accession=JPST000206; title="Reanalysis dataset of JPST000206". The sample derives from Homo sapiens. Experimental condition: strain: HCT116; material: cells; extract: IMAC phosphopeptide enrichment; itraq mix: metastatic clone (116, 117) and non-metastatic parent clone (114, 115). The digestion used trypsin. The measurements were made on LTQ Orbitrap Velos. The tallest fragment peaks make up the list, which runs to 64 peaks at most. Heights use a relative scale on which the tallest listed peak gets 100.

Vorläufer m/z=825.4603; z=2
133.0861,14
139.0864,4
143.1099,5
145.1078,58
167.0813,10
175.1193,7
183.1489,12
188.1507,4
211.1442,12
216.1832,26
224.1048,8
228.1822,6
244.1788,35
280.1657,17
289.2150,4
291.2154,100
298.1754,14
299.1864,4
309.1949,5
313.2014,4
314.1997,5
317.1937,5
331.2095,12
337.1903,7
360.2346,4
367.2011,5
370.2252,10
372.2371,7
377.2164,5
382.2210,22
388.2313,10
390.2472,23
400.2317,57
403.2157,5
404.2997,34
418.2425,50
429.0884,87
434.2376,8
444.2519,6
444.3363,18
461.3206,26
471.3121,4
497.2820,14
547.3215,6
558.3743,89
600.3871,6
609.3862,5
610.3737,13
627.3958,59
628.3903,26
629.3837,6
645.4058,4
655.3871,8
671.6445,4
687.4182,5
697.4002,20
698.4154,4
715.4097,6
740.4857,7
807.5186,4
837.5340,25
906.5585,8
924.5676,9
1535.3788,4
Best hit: [iTRAQ4plex]-VSSPLSPLS[Phospho]PGIK[iTRAQ4plex]
Certainty: very strong
Mods: an iTRAQ 4-plex tag on the N-terminus, phosphorylation on S9 and an iTRAQ 4-plex tag on K13
Precursor mass error: +1.0 ppm
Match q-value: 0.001
Source protein: CTTNBP2 N-terminal-like protein (CTTNBP2NL, Q9P2B4)
Precursor neutral mass: 1648.906 Da
Stretches of unproven order: P4-S6, P7-S9
Ions assigned:
133.0861,14 <none>
139.0864,4 <none>
143.1099,5 <none>
145.1078,58 <intact tag>
167.0813,10 <none>
175.1193,7 <none>
183.1489,12 <internal PL-CO>
188.1507,4 <none>
211.1442,12 <internal PL>
216.1832,26 <a1+>
224.1048,8 <none>
228.1822,6 <none>
244.1788,35 <b1+>
280.1657,17 <internal SPL-H2O>
289.2150,4 <none>
291.2154,100 <y1+>
298.1754,14 <internal SPL>
299.1864,4 <none>
309.1949,5 <none>
313.2014,4 <b2-H2O+>
314.1997,5 <none>
317.1937,5 <none>
331.2095,12 <b2+>
337.1903,7 <none>
360.2346,4 <none>
367.2011,5 <none>
370.2252,10 <none>
372.2371,7 <none>
377.2164,5 <none>
382.2210,22 <none>
388.2313,10 <none>
390.2472,23 <a3+>
400.2317,57 <b3-H2O+>
403.2157,5 <none>
404.2997,34 <y2+>
418.2425,50 <b3+>
429.0884,87 <none>
434.2376,8 <none>
444.2519,6 <none>
444.3363,18 <none>
461.3206,26 <y3+>
471.3121,4 <none>
497.2820,14 <b4-H2O+>
547.3215,6 <none>
558.3743,89 <y4+>
600.3871,6 <none>
609.3862,5 <none>
610.3737,13 <b5-H2O+>
627.3958,59 <y5-H3PO4+>
628.3903,26 <y5-H3PO4+ 13C>
629.3837,6 <y5-H3PO4+ 13C2>
645.4058,4 <none>
655.3871,8 <none>
671.6445,4 <none>
687.4182,5 <a6+>
697.4002,20 <b6-H2O+>
698.4154,4 <b6-H2O+ 13C>
715.4097,6 <b6+>
740.4857,7 <y6-H3PO4+>
807.5186,4 <none>
837.5340,25 <y7-H3PO4+>
906.5585,8 <none>
924.5676,9 <y8-H3PO4+>
1535.3788,4 <none>